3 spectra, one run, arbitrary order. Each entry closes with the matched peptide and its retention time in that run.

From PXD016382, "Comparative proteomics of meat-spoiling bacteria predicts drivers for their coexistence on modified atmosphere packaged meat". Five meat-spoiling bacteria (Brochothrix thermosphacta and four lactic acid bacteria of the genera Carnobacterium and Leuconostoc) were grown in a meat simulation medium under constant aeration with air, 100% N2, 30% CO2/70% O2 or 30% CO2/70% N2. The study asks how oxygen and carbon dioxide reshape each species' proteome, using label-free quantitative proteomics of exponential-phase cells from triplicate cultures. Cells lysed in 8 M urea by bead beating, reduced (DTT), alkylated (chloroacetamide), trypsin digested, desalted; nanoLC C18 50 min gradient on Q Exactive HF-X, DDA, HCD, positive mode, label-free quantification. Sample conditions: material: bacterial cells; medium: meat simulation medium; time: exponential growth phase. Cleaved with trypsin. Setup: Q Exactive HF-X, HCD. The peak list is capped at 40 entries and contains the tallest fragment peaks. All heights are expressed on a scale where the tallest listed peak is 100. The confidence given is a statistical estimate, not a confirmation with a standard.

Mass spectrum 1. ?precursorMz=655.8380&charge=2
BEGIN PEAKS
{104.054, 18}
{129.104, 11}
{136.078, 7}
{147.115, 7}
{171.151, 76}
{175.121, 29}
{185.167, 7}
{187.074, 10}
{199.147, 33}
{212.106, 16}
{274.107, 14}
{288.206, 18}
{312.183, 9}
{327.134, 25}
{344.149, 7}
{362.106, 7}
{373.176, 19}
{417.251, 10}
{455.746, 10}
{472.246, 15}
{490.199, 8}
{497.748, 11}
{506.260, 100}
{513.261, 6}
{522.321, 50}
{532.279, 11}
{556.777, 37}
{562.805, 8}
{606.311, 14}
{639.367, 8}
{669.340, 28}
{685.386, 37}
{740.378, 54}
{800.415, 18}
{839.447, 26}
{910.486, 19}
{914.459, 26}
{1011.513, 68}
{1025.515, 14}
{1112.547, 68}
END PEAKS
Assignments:
| m/z | ion |
|---|---|
| 175.121 | y1 |
| 312.183 | y2 |
| 522.321 | y4 |
| 685.386 | y5 |
| 800.415 | y6 |
| 914.459 | y7 |
| 1011.513 | y8 |
| 506.260 | y8^2+ |
| 562.805 | y9^2+ |
| 187.074 | b2 |
| 497.748 | y8-17^2+ |
| 327.134 | PND internal |
| 490.199 | PNDY internal |
| 136.078 | imm Y |
Likeliest peptide: ADIPNDYPIHR (0.99)
Elution time: 45.2 minutes

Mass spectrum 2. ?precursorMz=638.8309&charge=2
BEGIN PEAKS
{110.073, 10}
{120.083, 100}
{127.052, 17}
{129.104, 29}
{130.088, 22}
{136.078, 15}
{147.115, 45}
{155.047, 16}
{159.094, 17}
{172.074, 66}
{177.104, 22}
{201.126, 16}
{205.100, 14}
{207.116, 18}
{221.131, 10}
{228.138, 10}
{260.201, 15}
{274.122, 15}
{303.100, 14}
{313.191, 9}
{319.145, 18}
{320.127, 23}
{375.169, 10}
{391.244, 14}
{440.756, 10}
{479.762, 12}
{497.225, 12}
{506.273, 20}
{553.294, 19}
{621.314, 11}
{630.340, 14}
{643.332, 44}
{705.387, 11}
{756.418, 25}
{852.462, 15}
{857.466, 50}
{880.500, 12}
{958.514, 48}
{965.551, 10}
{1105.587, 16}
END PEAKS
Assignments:
| m/z | ion |
|---|---|
| 147.115 | y1 |
| 260.201 | y2 |
| 391.244 | y3 |
| 506.273 | y4 |
| 643.332 | y5 |
| 756.418 | y6 |
| 857.466 | y7 |
| 958.514 | y8 |
| 479.762 | y8^2+ |
| 1105.587 | y9 |
| 553.294 | y9^2+ |
| 172.074 | b2 |
| 319.145 | b3 |
| 129.104 | y1-18 |
| 130.088 | y1-17 |
| 155.047 | b2-17 |
| 497.225 | IHDM internal |
| 110.073 | imm H |
| 120.083 | imm F |
Likeliest peptide: GNFTTIHDMLK (0.99)
Elution time: 51.8 minutes

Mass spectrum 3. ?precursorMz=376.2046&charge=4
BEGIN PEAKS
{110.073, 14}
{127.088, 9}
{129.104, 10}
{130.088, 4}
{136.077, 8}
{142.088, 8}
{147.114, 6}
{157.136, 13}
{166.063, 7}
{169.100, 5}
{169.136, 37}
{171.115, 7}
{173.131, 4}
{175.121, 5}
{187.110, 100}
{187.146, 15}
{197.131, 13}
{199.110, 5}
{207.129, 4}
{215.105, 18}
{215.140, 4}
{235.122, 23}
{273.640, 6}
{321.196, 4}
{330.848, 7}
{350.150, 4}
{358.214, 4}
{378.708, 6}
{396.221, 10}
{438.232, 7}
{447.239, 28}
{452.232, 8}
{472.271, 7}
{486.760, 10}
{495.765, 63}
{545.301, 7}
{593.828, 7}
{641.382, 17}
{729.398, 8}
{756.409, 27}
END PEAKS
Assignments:
| m/z | ion |
|---|---|
| 147.114 | y1 |
| 171.115 | y3^2+ |
| 641.382 | y6 |
| 321.196 | y6^2+ |
| 756.409 | y7 |
| 378.708 | y7^2+ |
| 447.239 | y8^2+ |
| 495.765 | y9^2+ |
| 330.848 | y9^3+ |
| 545.301 | y10^2+ |
| 593.828 | y11^2+ |
| 396.221 | y11^3+ |
| 215.105 | b2 |
| 129.104 | y1-18 |
| 130.088 | y1-17 |
| 438.232 | y8-18^2+ |
| 486.760 | y9-18^2+ |
| 187.110 | a2 |
| 169.136 | PV-28 internal |
| 197.131 | PV internal |
| 199.110 | TP internal |
| 207.129 | PH-28 internal |
| 235.122 | PH internal |
| 350.150 | PHN[+0.9840] internal |
| 110.073 | imm H |
Likeliest peptide: DVTPVPHN[+0.9840]GSRPPK (0.99)
Elution time: 27.5 minutes